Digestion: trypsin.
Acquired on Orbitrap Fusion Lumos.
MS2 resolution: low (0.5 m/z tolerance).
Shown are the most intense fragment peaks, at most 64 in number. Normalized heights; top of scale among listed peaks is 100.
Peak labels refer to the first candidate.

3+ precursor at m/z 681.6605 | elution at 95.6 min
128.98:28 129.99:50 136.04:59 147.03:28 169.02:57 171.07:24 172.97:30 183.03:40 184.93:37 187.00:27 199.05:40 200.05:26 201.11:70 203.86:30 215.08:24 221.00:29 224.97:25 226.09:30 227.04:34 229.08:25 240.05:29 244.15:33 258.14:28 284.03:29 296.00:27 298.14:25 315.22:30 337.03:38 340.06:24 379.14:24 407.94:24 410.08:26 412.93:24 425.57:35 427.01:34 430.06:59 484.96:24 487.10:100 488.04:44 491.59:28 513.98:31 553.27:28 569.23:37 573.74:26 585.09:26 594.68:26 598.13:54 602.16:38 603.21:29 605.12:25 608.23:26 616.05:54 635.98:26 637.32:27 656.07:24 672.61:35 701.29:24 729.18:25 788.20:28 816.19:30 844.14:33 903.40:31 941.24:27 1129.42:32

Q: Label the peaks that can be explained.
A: 147.03 = y1; 203.86 = y2; 430.06 = y4; 616.05 = y6; 729.18 = y7; 844.14 = y8; 1129.42 = y11; 169.02 = b2; 340.06 = b3; 602.16 = b5; 701.29 = b6; 128.98 = y1-H2O; 129.99 = y1-NH3; 187.00 = y2-NH3; 585.09 = b5-NH3; 244.15 = b4++ or y5++; 487.10 = y5 or b4

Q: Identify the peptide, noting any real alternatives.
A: APK(+43.01)M(+15.99)DVNVGDIDIEGPEGK (confidence 90%)

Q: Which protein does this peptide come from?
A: Neuroblast differentiation-associated protein AHNAK (AHNAK, Q09666), residues 1617 to 1635.

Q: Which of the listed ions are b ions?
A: b2, b3, b5 and b6.

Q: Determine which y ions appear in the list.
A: y1, y2, y4, y6, y7, y8 and y11.